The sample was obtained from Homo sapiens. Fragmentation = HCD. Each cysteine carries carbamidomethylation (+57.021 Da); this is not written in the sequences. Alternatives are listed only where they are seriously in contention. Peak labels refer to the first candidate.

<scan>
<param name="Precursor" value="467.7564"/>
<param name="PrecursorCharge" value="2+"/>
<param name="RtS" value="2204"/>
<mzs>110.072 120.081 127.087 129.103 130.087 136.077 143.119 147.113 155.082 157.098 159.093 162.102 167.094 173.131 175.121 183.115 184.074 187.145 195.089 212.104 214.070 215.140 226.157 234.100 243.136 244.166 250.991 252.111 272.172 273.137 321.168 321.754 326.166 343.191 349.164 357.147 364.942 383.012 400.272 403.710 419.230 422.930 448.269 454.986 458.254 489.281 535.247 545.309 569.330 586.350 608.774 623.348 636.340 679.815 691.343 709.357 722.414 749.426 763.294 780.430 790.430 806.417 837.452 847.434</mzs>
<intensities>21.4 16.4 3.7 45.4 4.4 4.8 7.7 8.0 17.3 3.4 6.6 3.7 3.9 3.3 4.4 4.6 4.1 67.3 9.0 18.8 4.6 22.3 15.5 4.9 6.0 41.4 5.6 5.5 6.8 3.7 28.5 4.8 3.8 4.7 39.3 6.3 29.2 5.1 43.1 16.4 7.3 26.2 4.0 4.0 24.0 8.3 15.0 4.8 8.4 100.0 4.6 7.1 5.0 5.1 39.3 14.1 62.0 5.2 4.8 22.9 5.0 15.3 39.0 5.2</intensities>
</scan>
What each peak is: 147.113: y1, 244.166: y2, 400.272: y3, 586.350: y4, 780.430: y6, 837.452: y7, 419.230: y7^2+, 155.082: b2, 212.104: b3, 349.164: b4, 535.247: b5, 691.343: b6, 129.103: y1-H2O, 130.087: y1-NH3, 226.157: y2-H2O, 127.087: a2, 321.168: a4, 167.094: int GH-CO, 195.089: int GH, 252.111: int GGH, 343.191: int WR, 110.072: imm. H, 159.093: imm. W
Shortlist:
1) PGGHWRPK, firm, 99%
Calculated monoisotopic mass: 933.4933 Da
Backbone bonds with an ion: 7 of 7
Precursor neutral mass: 933.498 Da
Order taken from the database: none